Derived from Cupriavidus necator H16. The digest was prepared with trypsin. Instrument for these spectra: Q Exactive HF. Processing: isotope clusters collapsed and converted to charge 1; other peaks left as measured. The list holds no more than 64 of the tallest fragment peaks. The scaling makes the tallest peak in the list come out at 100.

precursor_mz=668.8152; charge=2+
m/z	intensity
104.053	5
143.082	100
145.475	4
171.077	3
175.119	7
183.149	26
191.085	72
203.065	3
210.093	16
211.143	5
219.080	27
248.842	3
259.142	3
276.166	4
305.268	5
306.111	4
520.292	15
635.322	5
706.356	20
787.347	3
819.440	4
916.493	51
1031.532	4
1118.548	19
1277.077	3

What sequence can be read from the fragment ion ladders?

Charge 2+ and m/z 668.8152 put the neutral mass of the precursor at 1335.616 Da.

y series, C-terminal end first, starting from the mass of water plus a proton (19.018):
y1 175.119: +156.101 = R
y2 276.166: +101.047 = T
y4 520.292: +244.126 = a gap (could be F + P, or L/I + M, in either order)
y5 635.322: +115.030 = D
y6 706.356: +71.034 = A
y7 819.440: +113.084 = L/I
y8 916.493: +97.053 = P
y10 1118.548: +202.055 = a gap (could be D + S, in either order)
Delta mass, final y ion to intact peptide (MH+): 218.08 = a gap (could be A + M(+15.99), or M + S, in either order)

From a start of one proton (1.007), the b ions read from the N-terminal end:
b2 219.080: +218.073 = a gap (could be A + M(+15.99), or M + S, in either order)
b3 306.111: +87.031 = S

The complement of y 916.493 lies 115.03 from b 306.111: D

From these steps alone: {218.073}SDPLAD{244.126}TR. L stands for leucine or isoleucine, which have the same mass.

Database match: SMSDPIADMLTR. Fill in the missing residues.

218.073: SM, 218.073 by calculation
244.126: ML, 244.125 by calculation
The whole peptide comes to 1335.616 Da, against 1335.616 measured.

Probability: 99%
Peak assignments: imm. M 104.053 | y1 175.119 | PI-CO internal 183.149 | a2 191.085 | SD internal 203.065 | PI internal 211.143 | b2 219.080 | y2-NH3 259.142 | y2 276.166 | b3 306.111 | y4 520.292 | y5 635.322 | y6 706.356 | y7 819.440 | y8 916.493 | y10 1118.548